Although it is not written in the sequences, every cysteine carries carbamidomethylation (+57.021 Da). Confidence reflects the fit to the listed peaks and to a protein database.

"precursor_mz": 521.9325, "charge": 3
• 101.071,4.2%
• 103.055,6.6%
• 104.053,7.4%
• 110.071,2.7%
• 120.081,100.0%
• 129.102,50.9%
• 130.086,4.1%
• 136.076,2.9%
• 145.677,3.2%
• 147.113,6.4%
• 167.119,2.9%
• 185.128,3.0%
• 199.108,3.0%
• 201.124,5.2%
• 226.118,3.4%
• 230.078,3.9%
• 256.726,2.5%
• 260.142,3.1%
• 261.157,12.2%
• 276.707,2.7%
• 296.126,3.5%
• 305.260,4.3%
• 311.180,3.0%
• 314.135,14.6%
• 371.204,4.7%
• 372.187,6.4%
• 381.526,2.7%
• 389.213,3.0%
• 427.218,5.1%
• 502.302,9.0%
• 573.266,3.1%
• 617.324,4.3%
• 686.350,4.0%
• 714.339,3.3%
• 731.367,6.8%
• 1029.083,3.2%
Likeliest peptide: MKPTDLFNDLQNK [0.99]
PTMs: none
Theoretical neutral mass: 1562.7763 Da
Taxon: Cupriavidus necator
Observed mass: 1562.776 Da
Fragment assignments: immonium Q (101.07), immonium M (104.05), immonium F (120.08), y1-H2O (129.10), y1-NH3 (130.09), y1 (147.11), int(PT) (199.11), int(ND) (230.08), b2 (260.14), y2 (261.16), int(PTD) (314.14), y3-H2O (371.20), y3-NH3 (372.19), y3 (389.21), int(PTDL) (427.22), y4 (502.30), b5 (573.27), y5 (617.32), b6 (686.35), y6-NH3 (714.34), y6 (731.37)

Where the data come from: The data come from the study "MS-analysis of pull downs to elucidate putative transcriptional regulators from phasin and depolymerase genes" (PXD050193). The biological material was derived from Cupriavidus necator H16. The sample: strain: Re2058/pCB113 (derived from H16); material: promoter pull-down eluate from crude protein extract; medium: mineral salts medium with canola oil and urea; treatment: promoter DNA pull-down. Protease: trypsin. Instrument: Q Exactive HF. Fragment peaks have been charge-reduced to 1+ wherever their charge could be determined.